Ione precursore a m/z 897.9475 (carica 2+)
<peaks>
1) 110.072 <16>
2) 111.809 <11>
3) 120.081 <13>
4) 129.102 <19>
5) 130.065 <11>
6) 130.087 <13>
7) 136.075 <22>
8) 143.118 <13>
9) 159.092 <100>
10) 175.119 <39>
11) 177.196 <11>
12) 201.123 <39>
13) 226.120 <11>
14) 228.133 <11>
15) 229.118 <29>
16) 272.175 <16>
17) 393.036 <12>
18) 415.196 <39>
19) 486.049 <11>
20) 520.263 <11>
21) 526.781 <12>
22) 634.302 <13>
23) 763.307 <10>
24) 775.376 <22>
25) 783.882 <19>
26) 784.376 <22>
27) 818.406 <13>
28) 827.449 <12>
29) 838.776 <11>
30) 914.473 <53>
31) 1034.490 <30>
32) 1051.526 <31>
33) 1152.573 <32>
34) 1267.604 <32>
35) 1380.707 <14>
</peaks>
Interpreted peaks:
| m/z | ion |
|---|---|
| 175.12 | y(1) +R |
| 827.45 | y(6) |
| 914.47 | y(7) +S |
| 1051.53 | y(8) +H |
| 1152.57 | y(9) +T |
| 1267.60 | y(10) +D |
| 634.30 | y(10)++ |
| 1380.71 | y(11) +L |
| 783.88 | y(12)++ +W |
| 229.12 | b(2) +VE |
| 415.20 | b(3) +W |
| 1034.49 | y(8)-NH3 |
| 775.38 | y(12)-NH3++ |
| 201.12 | a(2) |
| 110.07 | immonium H |
| 120.08 | immonium F |
| 136.08 | immonium Y |
| 159.09 | immonium W |
Putative IDs:
1. VEWLDTHSYTQFLR, 99%
Mods: none
Elemental formula: C83H119N21O24
Bonds covered: 8 of 13
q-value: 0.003
Measured neutral mass: 1793.880 Da
Order not shown by the fragments: V1-E2, Y9-L13

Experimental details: The proteins were cleaved with trypsin. Mass spectrometer Q Exactive, fragmentation HCD.